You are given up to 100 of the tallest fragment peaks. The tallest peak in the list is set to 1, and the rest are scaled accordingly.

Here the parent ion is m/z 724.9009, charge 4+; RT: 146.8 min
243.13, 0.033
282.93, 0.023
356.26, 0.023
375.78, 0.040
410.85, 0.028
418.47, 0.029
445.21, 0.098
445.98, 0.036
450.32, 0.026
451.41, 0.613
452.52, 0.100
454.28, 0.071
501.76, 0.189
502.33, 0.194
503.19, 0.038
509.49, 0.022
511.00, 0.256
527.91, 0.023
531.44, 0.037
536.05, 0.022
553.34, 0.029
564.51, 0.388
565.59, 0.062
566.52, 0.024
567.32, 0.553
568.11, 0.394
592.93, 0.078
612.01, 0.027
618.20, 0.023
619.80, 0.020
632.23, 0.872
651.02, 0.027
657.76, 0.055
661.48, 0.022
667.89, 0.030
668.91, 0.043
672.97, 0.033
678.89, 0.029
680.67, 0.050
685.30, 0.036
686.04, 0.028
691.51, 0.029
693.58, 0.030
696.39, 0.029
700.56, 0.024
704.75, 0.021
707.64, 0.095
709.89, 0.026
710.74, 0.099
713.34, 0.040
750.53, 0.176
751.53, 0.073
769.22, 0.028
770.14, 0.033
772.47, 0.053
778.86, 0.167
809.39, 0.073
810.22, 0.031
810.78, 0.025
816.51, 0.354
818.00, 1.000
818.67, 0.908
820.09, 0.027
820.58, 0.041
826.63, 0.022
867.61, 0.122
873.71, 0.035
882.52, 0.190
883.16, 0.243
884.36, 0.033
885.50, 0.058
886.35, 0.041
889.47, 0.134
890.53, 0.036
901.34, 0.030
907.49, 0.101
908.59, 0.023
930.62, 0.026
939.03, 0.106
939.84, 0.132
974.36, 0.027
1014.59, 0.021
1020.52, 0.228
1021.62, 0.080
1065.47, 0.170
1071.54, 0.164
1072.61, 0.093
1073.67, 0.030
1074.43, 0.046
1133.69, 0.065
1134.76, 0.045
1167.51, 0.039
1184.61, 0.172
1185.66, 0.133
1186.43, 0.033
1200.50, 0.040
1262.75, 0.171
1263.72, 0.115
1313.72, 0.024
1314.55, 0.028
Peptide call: (+304.21)-LLC(+57.02)ESLLEPGC(+57.02)QLESLWIK(+304.21)
ID confidence: 0.99
Modifications: a TMTpro tag on the N-terminus, carbamidomethylation on C3, carbamidomethylation on C11 and a TMTpro tag on K19; Monoisotopic mass: 2895.5735 Da; Precursor mass error: +0.3 ppm; Share of listed intensity explained: 42%; Protein match: Ribonuclease inhibitor (Rnh1, Q91VI7); Location: 298-316; Organism: Mus musculus; Neutral mass: 2895.574 Da; Order not shown by the fragments: P9-L16
Fragment annotation: 418.47 is b1, 451.41 is y1, 452.52 is y1 M+1, 511.00 is b6²⁺, 531.44 is b2, 564.51 is y2, 565.59 is y2 M+1, 567.32 is b7²⁺, 691.51 is b3, 750.53 is y3, 751.53 is y3 M+1, 818.00 is y11²⁺, 820.58 is b4, 882.52 is y12²⁺, 889.47 is b5-H2O, 890.53 is b5-H2O M+1, 907.49 is b5, 908.59 is b5 M+1, 939.03 is y13²⁺, 1020.52 is b6, 1021.62 is b6 M+1, 1133.69 is b7, 1134.76 is b7 M+1, 1262.75 is b8, 1263.72 is b8 M+1

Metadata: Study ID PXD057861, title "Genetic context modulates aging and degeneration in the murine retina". Origin (species): Mus musculus. Sample conditions: material: retina; mixed conditions: nine mouse strains at 4, 12 and 18 months, both sexes, plus pooled carrier channel. The proteins were cleaved with trypsin. The mass spectrometer used was Orbitrap Eclipse, with CID as the fragmentation method. Low-resolution MS/MS; allow 0.5 m/z on fragment masses.